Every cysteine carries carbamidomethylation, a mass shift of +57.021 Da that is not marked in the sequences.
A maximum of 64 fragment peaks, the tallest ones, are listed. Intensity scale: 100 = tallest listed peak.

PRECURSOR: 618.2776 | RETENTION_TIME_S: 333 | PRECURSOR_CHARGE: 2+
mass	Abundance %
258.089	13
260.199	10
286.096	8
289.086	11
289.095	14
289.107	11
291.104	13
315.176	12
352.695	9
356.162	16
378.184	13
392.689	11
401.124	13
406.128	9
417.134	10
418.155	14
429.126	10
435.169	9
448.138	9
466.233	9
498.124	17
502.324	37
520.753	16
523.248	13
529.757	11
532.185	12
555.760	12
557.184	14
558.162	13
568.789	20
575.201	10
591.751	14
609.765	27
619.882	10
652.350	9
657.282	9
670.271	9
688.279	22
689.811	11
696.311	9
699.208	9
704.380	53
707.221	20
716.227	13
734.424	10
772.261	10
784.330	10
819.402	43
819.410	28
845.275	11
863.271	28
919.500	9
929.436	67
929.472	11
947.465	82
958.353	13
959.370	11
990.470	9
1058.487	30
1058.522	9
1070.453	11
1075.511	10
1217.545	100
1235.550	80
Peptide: CQQDSDELLK
Confidence in the match: near certain
Mods: only the fixed ones
Monoisotopic mass: 1234.5500 Da
Error: -7.5 ppm
Matched intensity: 40%
Bond coverage: 7 of 9
Source protein: Ubiquitin-like modifier-activating enzyme 6 (Uba6, Q8C7R4)
Location: 347-356
Organism: Mus musculus
Precursor neutral mass: 1234.541 Da
Residues the ladder does not order: S5-D6, L9-K10
Identified fragments:
mz,ion
947.465,y8
1235.550,prec
704.380,y6
502.324,y4
1058.487,y9-NH3
819.410,y7
863.271,b7
609.765,prec-NH3++
289.095,b2
958.353,b8-H2O
716.227,b6-H2O
532.185,b4
845.275,b7-H2O
529.757,y9-NH3++
929.472,y8-H2O
260.199,y2
1075.511,y9
352.695,y6++

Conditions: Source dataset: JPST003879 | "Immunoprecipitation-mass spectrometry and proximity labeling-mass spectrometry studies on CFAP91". The sample was obtained from Mus musculus. Sample conditions: method: nanoLC-MS/MS, timsTOF Pro. The proteins had been digested by trypsin.